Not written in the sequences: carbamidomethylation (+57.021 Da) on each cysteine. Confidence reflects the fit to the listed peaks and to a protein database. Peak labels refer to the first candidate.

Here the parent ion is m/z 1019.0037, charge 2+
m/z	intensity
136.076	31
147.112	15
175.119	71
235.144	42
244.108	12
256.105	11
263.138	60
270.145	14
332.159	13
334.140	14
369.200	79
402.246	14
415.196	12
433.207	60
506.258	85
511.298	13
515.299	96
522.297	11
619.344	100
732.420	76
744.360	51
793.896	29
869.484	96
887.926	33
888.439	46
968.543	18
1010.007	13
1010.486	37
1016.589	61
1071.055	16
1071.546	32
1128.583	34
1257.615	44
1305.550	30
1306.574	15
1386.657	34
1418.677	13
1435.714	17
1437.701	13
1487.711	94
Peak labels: immonium Y = 136.076; y1 = 175.119; a2 = 235.144; b2 = 263.138; b3-H2O = 332.159; y3 = 369.200; b4-H2O = 433.207; y4 = 506.258; y5 = 619.344; y6 = 732.420; y12++ = 744.360; y13++ = 793.896; y7 = 869.484; y15++ = 887.926; y8 = 968.543; precursor-H2O++ = 1010.007; precursor-NH3++ = 1010.486; y9 = 1128.583; y10 = 1257.615; y11 = 1386.657; b12 = 1418.677; y12 = 1487.711
Leading candidate: VYSTVTEECVHILHGHR, 0.99
Calculated monoisotopic mass: 2035.9898 Da
Intensity explained: 72%
Protein match: WD repeat-containing protein 75 (WDR75, Q8IWA0)
Species: Homo sapiens
Precursor neutral mass: 2035.993 Da
Residues the ladder does not order: V1-Y2, S3-T4, G15-H16

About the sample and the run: The sample under study is from Homo sapiens. Sample conditions: run type: fraction series; strain: MHCC97H; material: cells; health: hepatocellular carcinoma; method: Q Exactive, data-dependent LC-MS/MS. MS/MS fragmentation: HCD.